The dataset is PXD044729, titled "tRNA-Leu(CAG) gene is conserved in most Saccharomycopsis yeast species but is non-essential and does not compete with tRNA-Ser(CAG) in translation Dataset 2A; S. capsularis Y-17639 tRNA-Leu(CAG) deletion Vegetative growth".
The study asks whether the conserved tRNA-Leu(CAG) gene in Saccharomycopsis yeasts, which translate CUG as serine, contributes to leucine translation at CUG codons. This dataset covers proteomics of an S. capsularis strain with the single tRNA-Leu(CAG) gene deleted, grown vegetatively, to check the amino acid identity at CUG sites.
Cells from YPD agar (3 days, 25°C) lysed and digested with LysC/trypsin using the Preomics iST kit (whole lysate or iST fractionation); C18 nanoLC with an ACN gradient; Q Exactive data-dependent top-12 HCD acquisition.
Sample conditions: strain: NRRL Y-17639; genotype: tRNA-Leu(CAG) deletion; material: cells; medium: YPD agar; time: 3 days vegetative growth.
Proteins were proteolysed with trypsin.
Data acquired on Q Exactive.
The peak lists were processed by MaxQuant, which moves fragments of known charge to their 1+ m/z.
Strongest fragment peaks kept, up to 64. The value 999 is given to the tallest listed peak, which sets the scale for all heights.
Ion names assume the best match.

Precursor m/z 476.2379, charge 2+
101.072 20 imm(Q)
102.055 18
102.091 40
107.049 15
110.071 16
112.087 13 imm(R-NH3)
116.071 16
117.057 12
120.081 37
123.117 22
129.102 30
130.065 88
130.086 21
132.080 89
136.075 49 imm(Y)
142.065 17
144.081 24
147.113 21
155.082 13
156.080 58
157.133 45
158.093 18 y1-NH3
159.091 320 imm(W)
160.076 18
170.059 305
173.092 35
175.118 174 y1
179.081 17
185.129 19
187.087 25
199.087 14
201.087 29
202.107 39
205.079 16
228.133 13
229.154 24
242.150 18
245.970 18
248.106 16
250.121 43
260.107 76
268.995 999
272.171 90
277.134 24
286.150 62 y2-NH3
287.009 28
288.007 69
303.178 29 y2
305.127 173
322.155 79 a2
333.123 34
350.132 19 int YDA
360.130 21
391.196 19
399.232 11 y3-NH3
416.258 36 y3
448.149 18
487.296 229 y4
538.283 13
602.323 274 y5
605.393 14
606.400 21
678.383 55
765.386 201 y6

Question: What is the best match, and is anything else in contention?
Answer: WYDALQR [0.99]

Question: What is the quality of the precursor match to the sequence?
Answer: Error in ppm: +0.2 (calculated m/z 476.2378).

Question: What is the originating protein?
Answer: Glutamate synthase [NADH] (DASC09_052970, A0AAV5QU99, Saccharomycopsis crataegensis), residues 1714 to 1720.

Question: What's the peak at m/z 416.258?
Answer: What appears at m/z 416.258 is y3, namely the last 3 residues (LQR), charge 1+.